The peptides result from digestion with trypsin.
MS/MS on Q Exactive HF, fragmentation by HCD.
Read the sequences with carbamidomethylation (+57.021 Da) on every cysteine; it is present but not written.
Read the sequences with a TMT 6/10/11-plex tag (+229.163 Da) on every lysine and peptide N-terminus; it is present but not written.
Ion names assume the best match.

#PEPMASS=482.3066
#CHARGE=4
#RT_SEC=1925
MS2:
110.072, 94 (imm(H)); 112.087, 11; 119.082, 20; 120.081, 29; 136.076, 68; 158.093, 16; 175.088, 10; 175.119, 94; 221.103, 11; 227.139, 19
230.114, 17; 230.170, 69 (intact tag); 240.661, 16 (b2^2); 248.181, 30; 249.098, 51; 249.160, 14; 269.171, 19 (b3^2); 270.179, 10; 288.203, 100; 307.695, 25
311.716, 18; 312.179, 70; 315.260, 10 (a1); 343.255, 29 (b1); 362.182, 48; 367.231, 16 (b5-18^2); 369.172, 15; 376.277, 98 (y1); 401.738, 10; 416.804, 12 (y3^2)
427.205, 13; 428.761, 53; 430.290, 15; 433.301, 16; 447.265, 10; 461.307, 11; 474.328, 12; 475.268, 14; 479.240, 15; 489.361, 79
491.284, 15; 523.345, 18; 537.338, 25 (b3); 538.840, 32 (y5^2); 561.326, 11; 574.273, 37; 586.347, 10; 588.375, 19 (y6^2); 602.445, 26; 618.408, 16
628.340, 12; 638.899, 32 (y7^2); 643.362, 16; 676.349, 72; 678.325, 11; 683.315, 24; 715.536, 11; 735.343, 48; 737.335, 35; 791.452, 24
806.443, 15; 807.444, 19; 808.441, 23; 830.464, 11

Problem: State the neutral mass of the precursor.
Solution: Computed: 1925.197 Da. Method: (m/z − 1.00728) × 4.

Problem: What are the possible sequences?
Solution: IHGITVEDVKK (very high)

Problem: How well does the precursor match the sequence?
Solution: We calculate m/z 482.3052, so the error is +2.8 ppm.

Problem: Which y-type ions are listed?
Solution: y1, y3, y5, y6 and y7.

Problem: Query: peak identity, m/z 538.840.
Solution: The peak at m/z 538.840 is y5^2: the last 5 residues (EDVKK), charge 2+.